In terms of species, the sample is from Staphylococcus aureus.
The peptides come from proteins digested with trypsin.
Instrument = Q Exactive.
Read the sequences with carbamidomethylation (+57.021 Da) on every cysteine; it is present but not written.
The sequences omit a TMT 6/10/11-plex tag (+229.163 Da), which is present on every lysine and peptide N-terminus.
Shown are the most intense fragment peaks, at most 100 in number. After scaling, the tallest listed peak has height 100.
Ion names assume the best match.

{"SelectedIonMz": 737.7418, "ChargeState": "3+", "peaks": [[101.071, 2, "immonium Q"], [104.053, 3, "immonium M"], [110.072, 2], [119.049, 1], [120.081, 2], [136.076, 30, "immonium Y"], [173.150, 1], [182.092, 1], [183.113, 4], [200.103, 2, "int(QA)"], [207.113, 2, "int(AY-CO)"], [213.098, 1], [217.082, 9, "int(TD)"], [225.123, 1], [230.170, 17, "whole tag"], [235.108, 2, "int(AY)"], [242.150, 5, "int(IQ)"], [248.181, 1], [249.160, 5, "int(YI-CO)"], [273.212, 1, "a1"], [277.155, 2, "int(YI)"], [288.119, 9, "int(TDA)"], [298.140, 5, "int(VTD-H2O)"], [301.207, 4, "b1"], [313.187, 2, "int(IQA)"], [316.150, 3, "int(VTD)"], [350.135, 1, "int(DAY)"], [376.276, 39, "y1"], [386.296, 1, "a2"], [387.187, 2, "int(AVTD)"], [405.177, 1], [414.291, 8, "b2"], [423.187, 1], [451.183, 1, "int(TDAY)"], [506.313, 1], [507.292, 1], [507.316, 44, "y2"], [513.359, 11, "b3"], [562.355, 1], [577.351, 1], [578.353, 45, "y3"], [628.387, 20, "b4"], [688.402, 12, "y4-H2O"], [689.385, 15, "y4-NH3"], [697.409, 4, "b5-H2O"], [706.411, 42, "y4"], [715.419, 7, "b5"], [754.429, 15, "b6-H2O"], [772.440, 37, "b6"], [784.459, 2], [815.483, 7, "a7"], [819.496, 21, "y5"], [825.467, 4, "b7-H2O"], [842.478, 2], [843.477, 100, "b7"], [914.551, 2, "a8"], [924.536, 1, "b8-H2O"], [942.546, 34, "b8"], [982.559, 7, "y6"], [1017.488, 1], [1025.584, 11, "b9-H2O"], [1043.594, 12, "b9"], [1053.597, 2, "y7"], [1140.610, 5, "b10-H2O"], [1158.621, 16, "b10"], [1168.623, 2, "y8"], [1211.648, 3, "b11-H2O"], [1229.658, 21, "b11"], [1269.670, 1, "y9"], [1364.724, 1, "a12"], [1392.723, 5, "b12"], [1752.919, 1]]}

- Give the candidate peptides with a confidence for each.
  ALVDSGAVTDAYIQAMK
Confidence: 0.99

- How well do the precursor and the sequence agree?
  The theoretical m/z is 737.7414, which gives an error of +0.6 ppm.

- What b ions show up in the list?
  b1, b2, b3, b4, b5, b6, b7, b8, b9, b10, b11 and b12.